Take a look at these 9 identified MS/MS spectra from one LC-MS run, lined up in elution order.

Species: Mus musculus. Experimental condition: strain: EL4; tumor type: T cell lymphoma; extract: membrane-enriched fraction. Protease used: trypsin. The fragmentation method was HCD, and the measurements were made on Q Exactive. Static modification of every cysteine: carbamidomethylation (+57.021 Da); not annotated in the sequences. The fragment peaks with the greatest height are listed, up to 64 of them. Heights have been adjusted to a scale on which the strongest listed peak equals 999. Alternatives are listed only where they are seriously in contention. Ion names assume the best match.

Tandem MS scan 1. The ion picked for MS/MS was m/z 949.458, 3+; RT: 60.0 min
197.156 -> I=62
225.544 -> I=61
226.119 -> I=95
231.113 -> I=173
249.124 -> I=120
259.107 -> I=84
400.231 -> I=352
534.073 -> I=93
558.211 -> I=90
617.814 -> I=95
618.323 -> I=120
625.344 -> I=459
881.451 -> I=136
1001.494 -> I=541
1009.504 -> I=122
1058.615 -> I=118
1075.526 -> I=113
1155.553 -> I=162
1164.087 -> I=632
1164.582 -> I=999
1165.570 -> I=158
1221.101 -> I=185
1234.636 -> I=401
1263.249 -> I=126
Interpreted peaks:
400.231	y3 +PQR
625.344	y5 +PQ
881.451	y7 +QQ
1009.504	y8 +Q
1234.636	y10 +PQ
617.814	y10 2+
1001.494	y16 2+
1164.087	y19 2+ +PEV
1221.101	y20 2+ +N
1155.553	y19-NH3 2+
259.107	b2-H2O
249.124	a2
226.119	internal QP
1164.582	y19 2+ isotope
Call: EFENPEVPREEQQPQQQQPQPQR
Match confidence: 90%
Calculated mass: 2845.3379 Da
Intensity explained: 80%
Bonds covered: 8 of 22
Protein's organism: Mus musculus
Observed mass: 2845.352 Da
Residues the ladder does not order: E1-E3, P5-V7, P8-Q13, P14-Q15, P19-Q20, P21-R23

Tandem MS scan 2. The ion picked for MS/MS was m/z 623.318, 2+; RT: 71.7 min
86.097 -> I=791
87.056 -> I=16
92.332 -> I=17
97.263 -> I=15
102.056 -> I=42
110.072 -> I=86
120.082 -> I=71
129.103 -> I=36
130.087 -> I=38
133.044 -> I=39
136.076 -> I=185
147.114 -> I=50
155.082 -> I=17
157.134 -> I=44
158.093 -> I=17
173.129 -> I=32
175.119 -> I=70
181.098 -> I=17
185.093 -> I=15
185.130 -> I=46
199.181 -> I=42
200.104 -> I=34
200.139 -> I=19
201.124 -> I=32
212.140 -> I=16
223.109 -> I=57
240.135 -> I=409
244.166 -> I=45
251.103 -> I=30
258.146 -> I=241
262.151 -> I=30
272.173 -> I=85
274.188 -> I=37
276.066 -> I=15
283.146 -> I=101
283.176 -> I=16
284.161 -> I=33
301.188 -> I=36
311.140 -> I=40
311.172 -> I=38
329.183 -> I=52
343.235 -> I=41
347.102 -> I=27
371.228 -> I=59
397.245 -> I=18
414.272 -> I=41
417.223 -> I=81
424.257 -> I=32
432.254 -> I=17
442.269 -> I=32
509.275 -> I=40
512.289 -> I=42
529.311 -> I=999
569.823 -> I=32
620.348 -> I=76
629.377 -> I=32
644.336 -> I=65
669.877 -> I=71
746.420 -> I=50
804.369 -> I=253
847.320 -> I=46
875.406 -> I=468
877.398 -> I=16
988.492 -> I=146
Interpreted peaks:
175.119	y1 +R
262.151	y2 +S
432.254	y4 +GL
529.311	y5 +P
644.336	y6 +D
804.369	y7 +C
875.406	y8 +A
988.492	y9 +L
258.146	b3 +GSL
371.228	b4 +L
442.269	b5 +A
158.093	y1-NH3
512.289	y5-NH3
240.135	b3-H2O
424.257	b5-H2O
343.235	a4
414.272	a5
155.082	internal PG
157.134	internal LA-CO
173.129	internal SL-CO
185.130	internal LA
201.124	internal SL
276.066	internal CD
347.102	internal ACD
86.097	imm. L/I
133.044	imm. C(cam)
Call: GSLLACDPGLSR
Match confidence: 99%
Calculated mass: 1244.6183 Da
Intensity explained: 70%
Bonds covered: 8 of 11
Protein's organism: Mus musculus
Observed mass: 1244.621 Da
Residues the ladder does not order: G1-L3, G9-L10

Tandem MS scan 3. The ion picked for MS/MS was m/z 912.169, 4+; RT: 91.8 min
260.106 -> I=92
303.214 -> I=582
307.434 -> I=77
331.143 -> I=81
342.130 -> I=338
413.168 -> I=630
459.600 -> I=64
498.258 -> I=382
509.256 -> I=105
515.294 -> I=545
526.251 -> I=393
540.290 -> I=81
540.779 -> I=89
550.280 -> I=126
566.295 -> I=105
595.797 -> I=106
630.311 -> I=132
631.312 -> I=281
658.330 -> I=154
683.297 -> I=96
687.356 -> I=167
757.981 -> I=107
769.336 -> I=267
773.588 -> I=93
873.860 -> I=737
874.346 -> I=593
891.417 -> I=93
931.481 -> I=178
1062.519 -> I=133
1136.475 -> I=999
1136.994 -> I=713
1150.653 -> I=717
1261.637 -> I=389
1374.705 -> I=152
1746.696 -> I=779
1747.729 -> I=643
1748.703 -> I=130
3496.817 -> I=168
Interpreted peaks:
303.214	y2 +KR
515.294	y4 +PD
630.311	y5 +D
1746.696	y15
873.860	y15 2+
1136.475	y20 2+
757.981	y20 3+
550.280	b5
931.481	b9
1062.519	b10 +M
595.797	b11 2+ +Q
1261.637	b12 +A
631.312	b12 2+
1374.705	b13 +I
498.258	y4-NH3
260.106	internal QM
331.143	internal MQA
342.130	internal PED
413.168	internal PEDA
526.251	internal PEDAI
Call: MLPHAPGVQMQAIPEDAIPEESGDEDEEDPDKR
Match confidence: 90%
Calculated mass: 3644.6247 Da
Intensity explained: 62%
Bonds covered: 10 of 32
Protein's organism: Mus musculus
Observed mass: 3644.647 Da
Residues the ladder does not order: M1-A5, P6-Q9, P14-I18, P19-E28, P30-D31, K32-R33

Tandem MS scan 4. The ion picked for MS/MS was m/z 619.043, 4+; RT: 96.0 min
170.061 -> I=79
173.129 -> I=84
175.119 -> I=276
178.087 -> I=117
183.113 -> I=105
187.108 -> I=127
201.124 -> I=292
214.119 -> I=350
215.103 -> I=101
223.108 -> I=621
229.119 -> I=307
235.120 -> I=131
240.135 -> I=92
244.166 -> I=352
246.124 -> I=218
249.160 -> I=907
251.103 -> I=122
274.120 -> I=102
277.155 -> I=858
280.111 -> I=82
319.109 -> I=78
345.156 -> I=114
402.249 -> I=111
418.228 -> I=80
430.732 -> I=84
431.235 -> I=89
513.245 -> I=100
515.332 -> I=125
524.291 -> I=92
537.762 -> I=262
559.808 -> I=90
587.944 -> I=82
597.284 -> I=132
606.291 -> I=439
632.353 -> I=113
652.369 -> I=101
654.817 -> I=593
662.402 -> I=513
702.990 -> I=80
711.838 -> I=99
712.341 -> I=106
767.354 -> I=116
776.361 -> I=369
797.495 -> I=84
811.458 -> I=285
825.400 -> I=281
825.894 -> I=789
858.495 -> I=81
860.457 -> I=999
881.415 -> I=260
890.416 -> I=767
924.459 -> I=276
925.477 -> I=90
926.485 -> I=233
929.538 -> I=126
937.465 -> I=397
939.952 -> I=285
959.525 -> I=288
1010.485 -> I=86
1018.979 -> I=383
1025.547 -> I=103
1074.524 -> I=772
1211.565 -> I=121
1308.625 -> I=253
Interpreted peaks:
175.119	y1 +R
402.249	y3 +NL
515.332	y4 +L
662.402	y5 +F
937.465	y7 +CD
1074.524	y8 +H
537.762	y8 2+
1211.565	y9 +H
606.291	y9 2+
1308.625	y10 +P
654.817	y10 2+
711.838	y11 2+ +N
776.361	y12 2+ +E
825.894	y13 2+ +V
890.416	y14 2+ +E
939.952	y15 2+ +V
1018.979	y17 2+ +GT
251.103	b2 +YS
597.284	y9-H2O 2+
767.354	y12-H2O 2+
881.415	y14-H2O 2+
223.108	a2
173.129	internal TV-CO
183.113	internal TV-H2O
201.124	internal TV
229.119	internal VE
235.120	internal PH
246.124	internal SW-CO
274.120	internal SW
345.156	internal WGT
712.341	y11 2+ isotope
Call: YSWGTVEVENPHHCDFLNLR
Match confidence: 99%
Calculated mass: 2472.1281 Da
Intensity explained: 57%
Bonds covered: 15 of 19
Protein's organism: Mus musculus
Observed mass: 2472.143 Da
Residues the ladder does not order: Y1-S2, G4-T5, C14-D15, N18-L19

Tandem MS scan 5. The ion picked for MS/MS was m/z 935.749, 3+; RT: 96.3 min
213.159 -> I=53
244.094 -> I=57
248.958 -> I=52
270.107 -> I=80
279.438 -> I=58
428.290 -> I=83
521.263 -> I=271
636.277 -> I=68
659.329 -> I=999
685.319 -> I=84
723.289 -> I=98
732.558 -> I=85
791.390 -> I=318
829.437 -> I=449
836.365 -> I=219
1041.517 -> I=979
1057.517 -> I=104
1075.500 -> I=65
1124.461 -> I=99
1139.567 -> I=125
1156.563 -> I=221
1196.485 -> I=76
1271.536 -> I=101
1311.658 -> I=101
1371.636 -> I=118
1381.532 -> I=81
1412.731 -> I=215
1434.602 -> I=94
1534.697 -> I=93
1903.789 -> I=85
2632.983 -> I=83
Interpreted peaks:
659.329	y5
829.437	y7 +GL
1041.517	y9 +PD
521.263	y9 2+
1156.563	y10 +D
1371.636	y12 +SQ
1534.697	y13 +Y
723.289	b7
836.365	b8 +L
1124.461	b10 +CQ
1271.536	b11 +F
636.277	b11 2+
1434.602	b12 +Y
244.094	internal QD
270.107	internal PDG
Call: AHCGPAELCQFYSQDPDGLPCNLR
Match confidence: 90%
Calculated mass: 2804.2105 Da
Intensity explained: 70%
Bonds covered: 9 of 23
Protein's organism: Mus musculus
Observed mass: 2804.225 Da
Residues the ladder does not order: A1-E7, C9-Q10, S13-Q14, P16-D17, G18-L19, P20-R24

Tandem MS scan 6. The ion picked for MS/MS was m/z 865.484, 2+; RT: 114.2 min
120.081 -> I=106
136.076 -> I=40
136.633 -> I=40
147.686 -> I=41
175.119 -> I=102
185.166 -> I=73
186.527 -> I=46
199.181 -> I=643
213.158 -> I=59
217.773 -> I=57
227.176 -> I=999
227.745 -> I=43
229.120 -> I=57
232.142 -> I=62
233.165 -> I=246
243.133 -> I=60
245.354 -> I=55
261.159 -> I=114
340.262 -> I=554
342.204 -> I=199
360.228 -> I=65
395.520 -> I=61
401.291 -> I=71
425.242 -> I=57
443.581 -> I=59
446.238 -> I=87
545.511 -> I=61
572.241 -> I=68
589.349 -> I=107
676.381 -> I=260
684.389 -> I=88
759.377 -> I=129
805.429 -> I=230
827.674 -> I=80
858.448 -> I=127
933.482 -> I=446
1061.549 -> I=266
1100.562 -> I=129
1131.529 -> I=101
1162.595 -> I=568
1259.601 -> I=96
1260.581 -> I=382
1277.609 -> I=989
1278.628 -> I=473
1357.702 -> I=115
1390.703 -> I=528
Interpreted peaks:
175.119	y1 +R
401.291	y3 +LL
589.349	y5 +GM
676.381	y6 +S
805.429	y7 +E
933.482	y8 +Q
1061.549	y9 +Q
1162.595	y10 +T
1277.609	y11 +D
1390.703	y12 +L
227.176	b2 +LL
340.262	b3 +L
1259.601	y11-H2O
1260.581	y11-NH3
199.181	a2
229.120	internal LD
342.204	internal LLD
Call: LLLLDTQQESGMLLR
Match confidence: 99%
Calculated mass: 1728.9444 Da
Intensity explained: 70%
Bonds covered: 11 of 14
Protein's organism: Mus musculus
Observed mass: 1728.953 Da
Residues the ladder does not order: G11-M12

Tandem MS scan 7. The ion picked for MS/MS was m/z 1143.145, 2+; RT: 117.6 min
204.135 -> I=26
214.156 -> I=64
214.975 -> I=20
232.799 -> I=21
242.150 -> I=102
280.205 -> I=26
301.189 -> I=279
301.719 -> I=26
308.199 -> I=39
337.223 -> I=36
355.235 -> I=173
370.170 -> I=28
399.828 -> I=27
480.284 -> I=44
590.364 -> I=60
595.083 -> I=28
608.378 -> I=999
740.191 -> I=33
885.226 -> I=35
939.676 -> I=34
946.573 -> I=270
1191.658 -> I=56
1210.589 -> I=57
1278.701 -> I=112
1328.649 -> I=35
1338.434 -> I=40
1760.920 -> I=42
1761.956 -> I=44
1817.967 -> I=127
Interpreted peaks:
204.135	y2 +GK
301.189	y3 +P
608.378	y6 +PPL
946.573	y10
1191.658	y13 +GGM
1278.701	y14 +S
1817.967	y20
242.150	b2 +QI
355.235	b3 +L
337.223	b3-H2O
214.156	a2
308.199	internal LPP
370.170	internal GPNT
Call: QILLGPNTGLSGGMPGALPPLPGK
Match confidence: 90%
Calculated mass: 2284.2613 Da
Intensity explained: 80%
Bonds covered: 9 of 23
Protein's organism: Mus musculus
Observed mass: 2284.275 Da
Residues the ladder does not order: Q1-I2, G5-L10, G12-M14, P15-L18, P19-L21, G23-K24

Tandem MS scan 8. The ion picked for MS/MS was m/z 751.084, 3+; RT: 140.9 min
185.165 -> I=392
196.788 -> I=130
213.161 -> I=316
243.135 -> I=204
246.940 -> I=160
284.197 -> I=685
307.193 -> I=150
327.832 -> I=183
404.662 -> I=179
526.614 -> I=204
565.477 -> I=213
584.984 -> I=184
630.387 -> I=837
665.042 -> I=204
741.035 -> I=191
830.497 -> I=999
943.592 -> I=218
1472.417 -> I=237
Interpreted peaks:
630.387	y5
830.497	y7 +SI
943.592	y8 +I
213.161	b2 +VI
284.197	b3 +A
185.165	a2
243.135	internal LE
Call: VIAVYDLGGGTFDISILEIQK
Match confidence: 90%
Calculated mass: 2250.2148 Da
Intensity explained: 64%
Bonds covered: 5 of 20
Protein's organism: Mus musculus
Observed mass: 2250.230 Da
Residues the ladder does not order: V1-I2, V4-D13, S15-I16, L17-K21

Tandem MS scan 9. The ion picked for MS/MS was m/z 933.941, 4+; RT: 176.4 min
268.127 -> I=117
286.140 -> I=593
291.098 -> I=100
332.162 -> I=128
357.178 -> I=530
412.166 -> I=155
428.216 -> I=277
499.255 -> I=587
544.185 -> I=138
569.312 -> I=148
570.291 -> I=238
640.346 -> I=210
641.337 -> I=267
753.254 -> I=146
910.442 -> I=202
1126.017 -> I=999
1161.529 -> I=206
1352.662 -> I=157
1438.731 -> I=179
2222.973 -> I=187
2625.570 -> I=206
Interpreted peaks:
910.442	y7
1438.731	y12
1126.017	y20 2+
1161.529	y21 2+ +A
286.140	b3 +[Acetyl]-ATA
357.178	b4 +A
428.216	b5 +A
499.255	b6 +A
570.291	b7 +A
641.337	b8 +A
268.127	b3-H2O
412.166	internal PPGC
Call: [Acetyl]-ATAAAAAAAAAAAAAAAMAPPGCPGSCPNFAVVCSFLER
Match confidence: 90%
Calculated mass: 3731.7317 Da
Intensity explained: 75%
Bonds covered: 10 of 38
Protein's organism: Mus musculus
Observed mass: 3731.735 Da
Residues the ladder does not order: A1-A3, A9-M18, P20-C27, P28-V32, V33-R39